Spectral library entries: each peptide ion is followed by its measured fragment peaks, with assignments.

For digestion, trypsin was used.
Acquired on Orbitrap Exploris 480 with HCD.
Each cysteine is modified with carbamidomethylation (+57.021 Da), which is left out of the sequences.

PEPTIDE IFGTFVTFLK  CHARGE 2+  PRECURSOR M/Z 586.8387
117.734 | 2; 120.081 | 100 "F immonium"; 129.102 | 5 "y1-H2O"; 130.086 | 4 "y1-NH3"; 147.113 | 10 "y1"; 177.102 | 1 "internal FG-CO"; 205.097 | 4 "internal FG"; 219.149 | 2 "internal FV-CO"; 221.129 | 4 "internal TF-CO"; 233.165 | 92 "a2"
242.187 | 1 "y2-H2O"; 247.144 | 2 "internal FV"; 249.124 | 8 "internal TF"; 260.140 | 2; 260.197 | 9 "y2"; 261.160 | 21 "b2"; 288.135 | 12 "internal FGT-H2O"; 306.145 | 9 "internal FGT"; 318.182 | 5 "b3"; 330.181 | 6 "internal TFV-H2O"
348.192 | 6 "internal TFV"; 362.208 | 3 "internal TFL"; 377.219 | 2; 389.183 | 3; 401.218 | 2 "b4-H2O"; 405.214 | 4 "internal GTFV"; 407.265 | 15 "y3"; 425.218 | 2; 431.228 | 1; 435.203 | 2
447.758 | 4 "y8-H2O^2"; 453.213 | 2 "internal FGTF"; 477.250 | 2; 488.251 | 5; 506.262 | 5; 508.313 | 27 "y4"; 518.241 | 4; 521.293 | 4 "y9-H2O^2"; 524.286 | 2; 534.272 | 2
536.251 | 5; 552.281 | 2; 590.292 | 2; 607.324 | 2; 607.381 | 13 "y5"; 608.393 | 2; 617.310 | 4; 625.333 | 2; 631.327 | 2; 635.319 | 14
649.337 | 2; 653.330 | 6; 703.384 | 2; 748.405 | 6 "b7-H2O"; 754.451 | 16 "y6"; 766.414 | 4 "b7"; 782.388 | 4; 800.397 | 2; 855.498 | 10 "y7"; 894.510 | 10 "y8-H2O"
895.496 | 4 "y8-NH3"; 912.520 | 87 "y8"; 1041.578 | 7 "y9-H2O"; 1059.588 | 45 "y9"
Chance of being right: 99%

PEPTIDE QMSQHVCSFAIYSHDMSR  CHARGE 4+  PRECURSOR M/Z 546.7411
110.071 | 84 "H immonium"; 120.081 | 75 "F immonium"; 133.043 | 21 "C(cam) immonium"; 136.075 | 82 "Y immonium"; 157.133 | 20 "internal AI-CO"; 167.081 | 100; 175.119 | 14 "y1"; 184.108 | 18; 185.128 | 7 "internal AI"; 207.113 | 14 "internal SF-CO"
209.140 | 7 "internal HV-CO"; 215.085 | 15; 219.113 | 7 "internal FA"; 232.111 | 9 "a2"; 235.107 | 9 "internal SF"; 237.135 | 7 "internal HV"; 243.080 | 11 "b2-NH3"; 249.159 | 7; 283.629 | 13; 297.626 | 21 "b5-H2O^2"
306.144 | 14 "internal SFA"; 323.142 | 41 "y5^2"; 353.156 | 11 "internal SQH"; 366.658 | 25 "y6^2"; 377.128 | 7 "internal CSF-H2O"; 393.191 | 32 "y3"; 395.138 | 9 "internal CSF"; 448.190 | 43 "y7^2"; 452.225 | 7 "internal SQHV"; 457.186 | 18 "b4-H2O"
466.174 | 11 "internal CSFA"; 470.691 | 9 "b8-H2O^2"; 504.732 | 18 "y8^2"; 508.218 | 52 "y4"; 530.229 | 11; 535.220 | 8; 540.250 | 23 "y9^2"; 542.238 | 16 "prec-H2O^4"; 542.488 | 16 "prec-NH3^4"; 544.225 | 13 "b9-H2O^2"
566.250 | 9; 567.235 | 9; 570.588 | 11 "y14^3"; 579.744 | 30 "b10-H2O^2"; 594.245 | 18 "b5-H2O"; 595.229 | 19 "b5-NH3"; 613.784 | 10 "y10^2"; 642.285 | 7 "y16^3"; 642.620 | 9 "y16^3+i"; 645.277 | 45 "y5"
657.300 | 8 "y11^2"; 694.297 | 17 "b6-NH3"; 714.298 | 7 "y6-H2O"; 732.309 | 87 "y6"; 737.316 | 17 "y12^2"; 786.850 | 7 "y13^2"; 854.327 | 7 "b7-NH3"; 895.371 | 99 "y7"; 917.393 | 13; 923.348 | 8
941.360 | 9 "b8-NH3"; 1008.456 | 25 "y8"; 1079.493 | 19 "y9"; 1159.470 | 7 "b10-NH3"
Chance of being right: 99%

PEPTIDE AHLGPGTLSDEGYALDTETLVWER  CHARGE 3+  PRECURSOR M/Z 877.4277
110.071 | 8 "H immonium"; 136.075 | 100 "Y immonium"; 157.133 | 9 "internal AL-CO"; 175.119 | 25 "y1"; 185.128 | 6 "internal AL"; 193.097 | 7 "internal GY-CO"; 203.066 | 5 "internal SD"; 209.103 | 15 "b2"; 217.082 | 8 "internal DT"; 221.092 | 6 "internal GY"
229.118 | 5 "internal LD"; 231.097 | 6 "internal TE"; 235.108 | 5 "internal YA"; 292.129 | 4 "internal GYA"; 300.155 | 5 "internal ALD"; 302.098 | 7 "internal DEG"; 304.161 | 17 "y2"; 322.187 | 10 "b3"; 328.114 | 4; 330.166 | 5 "internal LDT"
379.209 | 5 "b4"; 473.213 | 5 "y3-NH3"; 490.240 | 56 "y3"; 559.266 | 4 "b12-H2O^2"; 568.271 | 11 "b12^2"; 589.308 | 40 "y4"; 616.321 | 6 "b7-H2O"; 627.297 | 5; 634.330 | 9 "b7"; 635.805 | 10
636.307 | 14; 640.797 | 8 "b13-H2O^2"; 649.804 | 11 "b13^2"; 650.305 | 11 "b13^2+i"; 676.315 | 8 "b14-H2O^2"; 685.321 | 11 "b14^2"; 702.393 | 27 "y5"; 729.404 | 6 "b8-H2O"; 747.414 | 12 "b8"; 799.878 | 5
803.440 | 53 "y6"; 816.438 | 4 "b9-H2O"; 834.450 | 6 "b9"; 932.481 | 33 "y7"; 949.472 | 13 "b10"; 956.444 | 5; 1015.522 | 5 "y8-H2O"; 1033.530 | 53 "y8"; 1078.514 | 12 "b11"; 1118.534 | 5
1130.547 | 15 "y9-H2O"; 1135.536 | 48 "b12"; 1148.556 | 86 "y9"; 1243.628 | 7 "y10-H2O"; 1261.641 | 43 "y10"; 1270.609 | 5 "a13"; 1298.600 | 25 "b13"; 1314.665 | 5 "y11-H2O"; 1332.678 | 25 "y11"; 1369.636 | 29 "b14"
1482.718 | 8 "b15"; 1483.720 | 10 "b15+i"; 1597.750 | 4 "b16"; 1598.757 | 5 "b16+i"
Chance of being right: 99%

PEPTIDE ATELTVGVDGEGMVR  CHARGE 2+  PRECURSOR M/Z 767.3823
110.071 | 2; 113.168 | 1; 120.081 | 1; 124.396 | 2; 129.102 | 3; 136.075 | 2; 143.118 | 2; 145.097 | 5 "a2"; 155.081 | 13 "b2-H2O"; 173.092 | 9 "b2"
173.128 | 3 "internal TV-CO"; 175.119 | 8 "y1"; 197.128 | 2 "internal LT-H2O"; 201.123 | 2 "internal TV"; 213.086 | 3 "internal TE-H2O"; 215.139 | 6 "internal LT"; 225.123 | 2 "internal EL-H2O"; 231.098 | 4 "internal TE"; 243.134 | 4 "internal EL"; 256.129 | 2
274.188 | 2 "y2"; 284.124 | 25 "b3-H2O"; 302.134 | 15 "b3"; 308.160 | 3; 326.170 | 7 "internal TEL-H2O"; 337.187 | 2; 344.181 | 5 "internal TEL"; 367.162 | 3; 379.234 | 2; 385.171 | 6
387.223 | 3 "a4"; 397.208 | 3 "b4-H2O"; 403.182 | 1; 415.218 | 5 "b4"; 425.241 | 2; 427.217 | 4; 445.227 | 2 "y4-NH3"; 462.249 | 10 "y4"; 466.229 | 5; 471.244 | 2
480.245 | 3; 484.239 | 4; 488.270 | 1 "a5"; 498.255 | 10 "b5-H2O"; 516.265 | 5 "b5"; 526.286 | 1; 539.282 | 1; 552.302 | 1; 569.328 | 2; 579.312 | 3
597.323 | 5 "b6-H2O"; 648.312 | 28 "y6"; 654.343 | 2 "b7-H2O"; 763.339 | 25 "y7"; 862.407 | 13 "y8"; 901.418 | 1 "y9-H2O"; 902.407 | 1 "y9-NH3"; 919.340 | 2; 919.428 | 100 "y9"; 1018.497 | 41 "y10"
1119.544 | 49 "y11"; 1205.607 | 2; 1232.629 | 10 "y12"; 1361.671 | 4 "y13"
Chance of being right: 99%